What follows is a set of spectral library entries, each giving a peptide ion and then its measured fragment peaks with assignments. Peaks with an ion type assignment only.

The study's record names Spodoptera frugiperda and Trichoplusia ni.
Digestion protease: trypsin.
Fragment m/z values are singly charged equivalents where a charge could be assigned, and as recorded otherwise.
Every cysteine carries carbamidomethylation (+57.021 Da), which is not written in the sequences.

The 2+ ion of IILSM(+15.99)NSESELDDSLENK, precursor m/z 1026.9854
[129.102] 0.251 (y1-H2O)
[130.087] 0.064 (y1-NH3)
[147.113] 0.138 (y1)
[173.129] 0.049 (int. LS-CO)
[199.181] 0.952 (a2)
[201.124] 0.121 (int. LS)
[202.082] 0.044 (int. NS)
[227.175] 1.000 (b2)
[235.075] 0.157 (int. SM(+15.99))
[244.094] 0.046 (int. EN)
[244.129] 0.099 (y2-NH3)
[261.156] 0.436 (y2)
[262.085] 0.089 (int. M(+15.99)N)
[296.197] 0.050 (int. ILS-H2O)
[314.208] 0.052 (int. ILS)
[330.146] 0.072 (int. LSM(+15.99)-H2O)
[340.260] 0.104 (b3)
[348.159] 0.065 (int. LSM(+15.99))
[349.117] 0.158 (int. SM(+15.99)N)
[372.188] 0.168 (y3-H2O)
[390.199] 0.182 (y3)
[436.152] 0.054 (int. SM(+15.99)NS)
[503.283] 0.107 (y4)
[590.314] 0.325 (y5)
[705.342] 0.244 (y6)
[820.368] 0.283 (y7)
[933.451] 0.267 (y8)
[1062.498] 0.122 (y9)
[1131.514] 0.044 (y10-H2O)
[1149.527] 0.380 (y10)
[1260.568] 0.043 (y11-H2O)
[1278.574] 0.203 (y11)
[1347.598] 0.067 (y12-H2O)
[1365.599] 0.204 (y12)
[1462.630] 0.099 (y13-NH3)
[1479.646] 0.241 (y13)
[1562.681] 0.060 (y14-CH4SO)
[1626.685] 0.045 (y14)
[1649.712] 0.069 (y15-CH4SO)
[1713.711] 0.082 (y15)
Estimated probability: 0.99